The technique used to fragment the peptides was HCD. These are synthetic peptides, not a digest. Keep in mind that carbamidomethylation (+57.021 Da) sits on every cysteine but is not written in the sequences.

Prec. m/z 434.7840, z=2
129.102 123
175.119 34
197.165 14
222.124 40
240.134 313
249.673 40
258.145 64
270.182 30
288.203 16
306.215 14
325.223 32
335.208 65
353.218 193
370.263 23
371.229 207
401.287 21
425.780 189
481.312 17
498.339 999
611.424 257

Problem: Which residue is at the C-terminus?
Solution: The residue is arginine (R).

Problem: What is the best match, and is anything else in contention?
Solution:
  EKIPIIR, confident

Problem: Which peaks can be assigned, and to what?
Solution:
175.119	y1
288.203	y2
401.287	y3
498.339	y4
249.673	y4^2
611.424	y5
306.215	y5^2
370.263	y6^2
258.145	b2
371.229	b3
481.312	y4-17
240.134	b2-18
353.218	b3-18
425.780	precursor-18^2

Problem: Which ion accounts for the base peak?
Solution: m/z 498.339 represents y4, namely the last 4 residues (PIIR), charge 1+.

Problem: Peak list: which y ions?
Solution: y1, y2, y3, y4, y5 and y6.